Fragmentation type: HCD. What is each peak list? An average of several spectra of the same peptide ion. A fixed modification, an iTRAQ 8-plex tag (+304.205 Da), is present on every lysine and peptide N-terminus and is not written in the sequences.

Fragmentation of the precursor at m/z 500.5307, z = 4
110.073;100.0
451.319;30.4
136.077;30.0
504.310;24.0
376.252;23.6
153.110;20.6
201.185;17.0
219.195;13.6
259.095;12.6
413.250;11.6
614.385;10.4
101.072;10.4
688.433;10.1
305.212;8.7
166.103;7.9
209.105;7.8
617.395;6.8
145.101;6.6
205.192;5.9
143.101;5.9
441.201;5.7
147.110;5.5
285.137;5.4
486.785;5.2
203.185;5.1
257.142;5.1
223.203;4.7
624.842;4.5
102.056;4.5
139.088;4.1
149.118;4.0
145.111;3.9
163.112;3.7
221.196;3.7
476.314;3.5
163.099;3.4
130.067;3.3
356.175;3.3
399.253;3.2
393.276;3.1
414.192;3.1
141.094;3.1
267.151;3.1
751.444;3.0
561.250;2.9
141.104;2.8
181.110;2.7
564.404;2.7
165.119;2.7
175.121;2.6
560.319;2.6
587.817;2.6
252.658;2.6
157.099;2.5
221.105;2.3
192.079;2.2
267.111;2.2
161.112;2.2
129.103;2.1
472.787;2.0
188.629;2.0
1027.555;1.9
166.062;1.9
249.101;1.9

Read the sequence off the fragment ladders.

With m/z 500.5307 and charge 4+, the precursor has a neutral mass of 1998.094 Da.

y ladder as read from the C-terminus, with water plus a proton (19.018) as the base:
y1 451.319: +432.301 = K(+304.21)
y2 614.385: +163.066 = Y
y3 751.444: +137.059 = H
y5 1027.555: +276.111 = maybe E + F; order not shown
From the last y ion to the intact peptide (MH+): 971.55 = a gap, not read here

Series: b; read from: N-terminus; start: a proton (1.007):
b1 376.252: +375.245 = A with the terminal +304.21
b2 504.310: +128.058 = Q
b3 617.395: +113.085 = L/I
b4 688.433: +71.038 = A

From b 688.433, y 1027.555 and the neutral mass: 284.12 = maybe F + H; order not shown

Reading, N- to C-terminus: AQLA[284.12][276.111]HYK (unresolved stretches are given as masses). I and L are not distinguished.

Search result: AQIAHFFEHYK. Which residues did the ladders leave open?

HF accounts for the 284.12 gap (calc. 284.127).
FE accounts for the 276.111 gap (calc. 276.111).
Calculated mass 1998.094 Da; observed 1998.094 Da.

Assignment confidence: almost certain, 99%
Peak identities: {"Q immonium": 101.072, "E immonium": 102.056, "H immonium": 110.073, "Y immonium": 136.077, "int(AH-CO)": 181.110, "int(AH)": 209.105, "int(EH-H2O)": 249.101, "int(HF-CO)": 257.142, "int(EH)": 267.111, "int(HF)": 285.137, "tag ion": 305.212, "int(AHF)": 356.175, "b1": 376.252, "b5++": 413.250, "y1": 451.319, "a2": 476.314, "b6++": 486.785, "b2": 504.310, "b7++": 560.319, "int(HFFE)": 561.250, "y6++": 587.817, "y2": 614.385, "b3": 617.395, "b8++": 624.842, "b4": 688.433, "y3": 751.444, "y5": 1027.555}